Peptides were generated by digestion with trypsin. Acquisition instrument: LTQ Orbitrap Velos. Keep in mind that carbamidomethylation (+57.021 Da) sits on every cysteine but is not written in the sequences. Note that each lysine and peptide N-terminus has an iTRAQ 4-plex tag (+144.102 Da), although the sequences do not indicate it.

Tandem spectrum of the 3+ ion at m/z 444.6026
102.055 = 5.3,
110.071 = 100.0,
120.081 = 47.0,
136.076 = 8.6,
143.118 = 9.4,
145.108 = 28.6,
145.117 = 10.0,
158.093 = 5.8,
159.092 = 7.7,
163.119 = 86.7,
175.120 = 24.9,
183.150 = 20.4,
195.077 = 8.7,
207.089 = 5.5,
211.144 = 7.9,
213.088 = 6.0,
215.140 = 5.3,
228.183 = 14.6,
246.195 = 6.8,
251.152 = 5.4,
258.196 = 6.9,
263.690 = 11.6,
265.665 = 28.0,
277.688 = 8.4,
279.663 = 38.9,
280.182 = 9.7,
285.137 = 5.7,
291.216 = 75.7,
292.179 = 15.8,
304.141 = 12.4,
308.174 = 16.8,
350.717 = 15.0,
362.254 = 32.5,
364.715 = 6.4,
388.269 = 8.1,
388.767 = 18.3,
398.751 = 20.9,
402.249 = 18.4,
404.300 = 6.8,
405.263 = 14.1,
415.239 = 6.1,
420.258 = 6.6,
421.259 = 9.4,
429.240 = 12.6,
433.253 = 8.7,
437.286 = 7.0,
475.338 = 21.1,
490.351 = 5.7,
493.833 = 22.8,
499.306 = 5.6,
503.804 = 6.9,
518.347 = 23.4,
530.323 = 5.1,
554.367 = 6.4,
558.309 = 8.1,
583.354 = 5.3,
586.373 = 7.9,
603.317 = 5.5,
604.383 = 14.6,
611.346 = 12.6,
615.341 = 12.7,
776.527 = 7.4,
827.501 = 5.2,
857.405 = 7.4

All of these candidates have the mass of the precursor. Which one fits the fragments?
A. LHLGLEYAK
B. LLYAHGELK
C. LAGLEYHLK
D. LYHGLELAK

Select D (LYHGLELAK). The matched b and y ions number 3 for A, 3 for B, 3 for C and 11 for D.

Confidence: 99%
Peak annotations: imm(H) = 110.071, y1 = 291.216, b3++ = 279.663, y2 = 362.254, cleaved tag = 145.108, y3 = 475.338, b4++ = 308.174, y4 = 604.383, b4 = 615.341, b6++ = 429.240, b2 = 421.259, imm(Y) = 136.076, y4-H2O = 586.373, b1 = 258.196, b5++ = 364.715, imm(E) = 102.055, a3 = 530.323